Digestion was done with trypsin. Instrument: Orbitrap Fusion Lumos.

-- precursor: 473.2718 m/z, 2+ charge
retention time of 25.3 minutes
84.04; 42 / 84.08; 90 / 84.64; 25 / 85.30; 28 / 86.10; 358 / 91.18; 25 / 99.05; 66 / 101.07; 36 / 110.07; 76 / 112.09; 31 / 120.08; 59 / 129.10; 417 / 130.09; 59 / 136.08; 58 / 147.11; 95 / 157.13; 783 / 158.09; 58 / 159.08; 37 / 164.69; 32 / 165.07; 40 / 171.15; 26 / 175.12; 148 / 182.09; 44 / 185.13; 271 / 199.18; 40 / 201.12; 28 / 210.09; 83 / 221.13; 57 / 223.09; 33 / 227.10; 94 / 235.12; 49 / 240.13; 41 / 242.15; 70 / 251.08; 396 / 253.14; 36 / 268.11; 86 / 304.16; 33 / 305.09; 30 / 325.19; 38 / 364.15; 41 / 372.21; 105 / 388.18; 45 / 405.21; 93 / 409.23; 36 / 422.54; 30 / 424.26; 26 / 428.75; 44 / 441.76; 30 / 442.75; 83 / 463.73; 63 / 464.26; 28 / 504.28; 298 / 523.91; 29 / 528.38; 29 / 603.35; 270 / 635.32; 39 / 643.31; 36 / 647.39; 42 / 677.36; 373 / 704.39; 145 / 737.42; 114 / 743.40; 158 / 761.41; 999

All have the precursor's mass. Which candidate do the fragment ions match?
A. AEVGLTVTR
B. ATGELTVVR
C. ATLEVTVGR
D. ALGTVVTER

D; ALGTVVTER. The b and y ions that match come to 1 for A, 1 for B, 1 for C and 9 for D.

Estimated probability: 99%
Interpreted peaks: {"y7": 761.41, "a2": 157.13, "imm L/I": 86.10, "y4": 504.28, "b2": 185.13, "y5": 603.35, "y7-H2O": 743.40, "y1": 175.12, "y6": 704.39, "y7-H2O(2+)": 372.21, "y3": 405.21, "b3": 242.15, "y1-NH3": 158.09, "y3-NH3": 388.18, "y8-H2O(2+)": 428.75, "imm E-H2O": 84.04, "b4-H2O": 325.19, "int. GT": 159.08, "y2": 304.16, "imm R-NH3": 112.09, "int. TV": 201.12, "b5-H2O": 424.26}